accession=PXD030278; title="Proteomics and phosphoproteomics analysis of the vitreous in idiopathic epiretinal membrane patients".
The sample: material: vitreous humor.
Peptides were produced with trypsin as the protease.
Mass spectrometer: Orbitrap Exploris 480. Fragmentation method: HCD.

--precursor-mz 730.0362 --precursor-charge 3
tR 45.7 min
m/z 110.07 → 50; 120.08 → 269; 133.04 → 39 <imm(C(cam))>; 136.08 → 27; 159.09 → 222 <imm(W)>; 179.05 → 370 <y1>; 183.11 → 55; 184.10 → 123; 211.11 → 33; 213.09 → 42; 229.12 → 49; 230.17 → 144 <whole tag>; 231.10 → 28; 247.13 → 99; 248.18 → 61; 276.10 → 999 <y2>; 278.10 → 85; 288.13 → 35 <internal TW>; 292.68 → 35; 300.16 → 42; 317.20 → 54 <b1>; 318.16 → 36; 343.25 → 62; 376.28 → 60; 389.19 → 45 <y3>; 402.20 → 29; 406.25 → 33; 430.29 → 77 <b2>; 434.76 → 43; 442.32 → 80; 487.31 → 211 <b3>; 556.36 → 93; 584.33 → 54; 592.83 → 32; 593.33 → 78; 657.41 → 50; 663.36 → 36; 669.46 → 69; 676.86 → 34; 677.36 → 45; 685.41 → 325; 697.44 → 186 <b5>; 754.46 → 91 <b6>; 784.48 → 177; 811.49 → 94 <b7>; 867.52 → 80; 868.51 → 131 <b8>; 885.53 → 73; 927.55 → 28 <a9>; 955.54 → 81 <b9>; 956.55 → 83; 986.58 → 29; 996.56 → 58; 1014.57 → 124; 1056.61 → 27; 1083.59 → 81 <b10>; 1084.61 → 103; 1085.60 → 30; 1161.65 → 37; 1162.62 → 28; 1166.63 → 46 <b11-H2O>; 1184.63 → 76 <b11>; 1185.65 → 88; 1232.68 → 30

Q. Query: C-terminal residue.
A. Cysteine, symbol C.

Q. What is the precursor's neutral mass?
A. With 1.00728 as the proton mass, (m/z − 1.00728) × 3 = 2187.087 Da.

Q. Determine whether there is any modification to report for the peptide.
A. The answer is yes: a TMT 6/10/11-plex tag on the N-terminus and carbamidomethylation on C20.

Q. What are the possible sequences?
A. (+229.16)-SLGPLGGGSQTWEGSGVLPC(+57.02) - very high, 99%

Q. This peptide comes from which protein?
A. Retinol-binding protein 3 (RBP3, P10745), residues 285 to 304.

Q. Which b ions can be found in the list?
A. b1, b2, b3, b5, b6, b7, b8, b9, b10 and b11.

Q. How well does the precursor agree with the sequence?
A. The mass error is +1.6 ppm, as the calculated m/z is 730.0350.